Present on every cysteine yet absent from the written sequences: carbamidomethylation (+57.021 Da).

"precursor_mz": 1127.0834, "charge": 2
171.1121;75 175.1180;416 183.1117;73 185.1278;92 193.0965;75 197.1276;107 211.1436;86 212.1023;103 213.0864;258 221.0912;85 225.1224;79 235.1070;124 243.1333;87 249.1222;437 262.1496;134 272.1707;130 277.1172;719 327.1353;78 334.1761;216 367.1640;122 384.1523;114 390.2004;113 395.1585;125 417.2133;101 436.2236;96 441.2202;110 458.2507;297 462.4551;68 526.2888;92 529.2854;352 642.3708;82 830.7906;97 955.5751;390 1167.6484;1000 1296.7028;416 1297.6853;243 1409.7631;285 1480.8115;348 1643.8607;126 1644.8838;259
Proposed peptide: FELGYYALEPDITVIAPWR [99%]
Modified residues: none | Theoretical neutral mass: 2252.1518 Da | Error: +0.2 ppm | Intensity explained: 79% | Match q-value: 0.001 | Order not fixed by the main ion series: F1-E2, G4-Y5, P10-D11, I12-V14, P17-W18
Fragment matches: int LG 171.1121 | y1 175.1180 | int AL 185.1278 | int GY-CO 193.0965 | int PD 213.0864 | int GY 221.0912 | int EL-H2O 225.1224 | int YA 235.1070 | int EL 243.1333 | a2 249.1222 | b2 277.1172 | int YY 327.1353 | int LGY 334.1761 | int GYY 384.1523 | b3 390.2004 | y3-NH3 441.2202 | y3 458.2507 | int PDITV 526.2888 | y4 529.2854 | y5 642.3708 | y8 955.5751 | y10 1167.6484 | y11 1296.7028 | y12 1409.7631 | y13 1480.8115 | y14 1643.8607

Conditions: Conditions of this sample: organism: bioreactor microbial community (Methylocystis, Pseudoxanthomonas, Meiothermus); treatment: methane with selenate as electron acceptor. enzyme=trypsin. The mass spectrometer used was Q Exactive Plus, with HCD as the fragmentation method.